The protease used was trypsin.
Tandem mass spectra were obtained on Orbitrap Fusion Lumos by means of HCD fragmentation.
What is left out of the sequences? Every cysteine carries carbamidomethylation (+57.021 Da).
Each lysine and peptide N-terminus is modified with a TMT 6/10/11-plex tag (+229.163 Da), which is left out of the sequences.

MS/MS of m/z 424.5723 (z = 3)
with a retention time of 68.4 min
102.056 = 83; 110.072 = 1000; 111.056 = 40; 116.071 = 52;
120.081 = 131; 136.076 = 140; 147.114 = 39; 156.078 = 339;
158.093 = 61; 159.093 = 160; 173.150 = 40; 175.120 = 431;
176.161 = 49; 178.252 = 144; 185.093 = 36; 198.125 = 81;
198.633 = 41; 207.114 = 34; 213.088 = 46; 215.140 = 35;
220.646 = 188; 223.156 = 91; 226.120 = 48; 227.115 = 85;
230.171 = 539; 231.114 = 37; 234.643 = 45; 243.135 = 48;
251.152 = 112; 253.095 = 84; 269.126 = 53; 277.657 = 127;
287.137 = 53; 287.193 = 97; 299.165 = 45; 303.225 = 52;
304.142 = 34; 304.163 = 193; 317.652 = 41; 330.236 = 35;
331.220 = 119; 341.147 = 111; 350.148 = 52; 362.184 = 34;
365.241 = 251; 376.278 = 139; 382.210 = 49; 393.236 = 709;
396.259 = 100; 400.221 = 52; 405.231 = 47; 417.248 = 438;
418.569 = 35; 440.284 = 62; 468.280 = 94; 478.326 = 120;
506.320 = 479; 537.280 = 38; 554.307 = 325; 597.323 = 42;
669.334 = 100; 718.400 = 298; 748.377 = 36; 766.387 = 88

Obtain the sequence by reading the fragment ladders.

A precursor at m/z 424.5723 with charge 3+ means a neutral mass of 1270.695 Da.

y ladder as read from the C-terminus, with water plus a proton (19.018) as the base:
y1 175.120: +156.102 = R
y2 304.163: +129.043 = E
y3 417.248: +113.085 = L/I
y4 554.307: +137.059 = H
y5 669.334: +115.027 = D
y6 766.387: +97.053 = P
Mass difference, last y ion to MH+: 505.32 = tentatively L/I + Y, after taking off the terminal +229.16, order unknown

b ions in order from the N-terminus, measured from a proton (1.007):
b1 393.236: +392.229 = Y with the terminal +229.16
b2 506.320: +113.084 = L/I
b4 718.400: +212.080 = tentatively D + P, order unknown

YLPDHLER, calculated mass 1270.687 Da, is the peptide that was matched. Note that the steps do not separate L from I.

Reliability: confident
Peak identities: [(102.056, "immonium E"), (110.072, "immonium H"), (136.076, "immonium Y"), (158.093, "y1-17"), (175.120, "y1"), (185.093, "int. PD-28"), (213.088, "int. PD"), (215.140, "int. LE-28"), (223.156, "int. HL-28"), (230.171, "tag ion"), (243.135, "int. LE"), (251.152, "int. HL"), (253.095, "int. DH"), (277.657, "y4^2"), (287.137, "y2-17"), (304.163, "y2"), (350.148, "int. PDH"), (365.241, "a1"), (393.236, "b1"), (400.221, "y3-17"), (417.248, "y3"), (418.569, "parent-18^3"), (478.326, "a2"), (506.320, "b2"), (537.280, "y4-17"), (554.307, "y4"), (669.334, "y5"), (718.400, "b4"), (748.377, "y6-18"), (766.387, "y6")]